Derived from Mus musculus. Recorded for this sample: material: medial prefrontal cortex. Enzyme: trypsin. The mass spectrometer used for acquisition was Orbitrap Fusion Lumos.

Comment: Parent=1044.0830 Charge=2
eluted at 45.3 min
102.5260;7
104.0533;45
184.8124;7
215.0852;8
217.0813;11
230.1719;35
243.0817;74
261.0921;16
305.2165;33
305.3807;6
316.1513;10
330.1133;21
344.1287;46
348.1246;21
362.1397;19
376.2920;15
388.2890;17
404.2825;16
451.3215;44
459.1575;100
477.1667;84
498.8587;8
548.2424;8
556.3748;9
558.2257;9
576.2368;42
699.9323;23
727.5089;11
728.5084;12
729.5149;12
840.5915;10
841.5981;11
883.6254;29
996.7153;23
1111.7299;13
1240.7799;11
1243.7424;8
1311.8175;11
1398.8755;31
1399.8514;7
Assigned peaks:
104.05: imm(M)
217.08: int(TD)
243.08: b2-H2O
261.09: b2
305.22: whole tag
316.15: int(TDV)
330.11: int(MTD-H2O)
344.13: b3-H2O
348.12: int(MTD)
362.14: b3
451.32: y1
459.16: b4-H2O
477.17: b4
548.24: a5
558.23: b5-H2O
576.24: b5
699.93: y7 2+
883.63: y2
996.72: y3
1111.73: y4
1240.78: y5
1311.82: y6
Proposed peptide: [Acetyl]-SMTDVLSAEDIK[TMTpro]K[TMTpro]
ID confidence: confident
Alternative assignments: nothing close
Chemical formula: C78[13C]14H157N17[15N]4O30S
Mass error: +1.8 ppm
Share of listed intensity explained: 75%
Backbone bonds with an ion: 11 of 12
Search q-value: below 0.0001